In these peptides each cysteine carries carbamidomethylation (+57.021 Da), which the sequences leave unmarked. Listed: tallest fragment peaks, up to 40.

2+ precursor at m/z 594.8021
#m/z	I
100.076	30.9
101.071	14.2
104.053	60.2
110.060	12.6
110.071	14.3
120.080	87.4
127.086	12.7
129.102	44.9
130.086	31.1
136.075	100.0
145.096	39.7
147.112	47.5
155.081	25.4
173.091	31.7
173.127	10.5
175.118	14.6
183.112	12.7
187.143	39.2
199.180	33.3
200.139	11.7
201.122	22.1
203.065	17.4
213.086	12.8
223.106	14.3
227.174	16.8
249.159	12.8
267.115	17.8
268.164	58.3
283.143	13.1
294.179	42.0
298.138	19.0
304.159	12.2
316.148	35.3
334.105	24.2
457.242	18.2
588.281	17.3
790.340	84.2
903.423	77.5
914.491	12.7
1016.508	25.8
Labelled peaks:
147.11: y1 +K
294.18: y2 +F
457.24: y3 +Y
588.28: y4 +M
790.34: y6 +SD
903.42: y7 +L
1016.51: y8 +I
173.09: b2 +AT
129.10: y1-18
130.09: y1-17
155.08: b2-18
268.16: b3-18
145.10: a2
173.13: LS-28 internal
183.11: LS-18 internal
199.18: IL-28 internal
201.12: LS internal
203.07: SD internal
227.17: IL internal
298.14: LSD-18 internal
316.15: LSD internal
334.11: SDM internal
104.05: immonium M
120.08: immonium F
136.08: immonium Y
Top hit: ATILSDMYFK (confidence 99%)
Modifications: none
Intensity explained: 80%

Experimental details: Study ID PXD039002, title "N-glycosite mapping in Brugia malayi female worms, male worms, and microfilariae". The sample was sourced from Brugia malayi. Conditions of this sample: material: microfilariae; time: microfilariae; treatment: PNGase F deglycosylation in 18O water; extract: total tryptic peptides (no enrichment). Protein digestion was performed with trypsin. MS/MS on Q Exactive, fragmentation by HCD.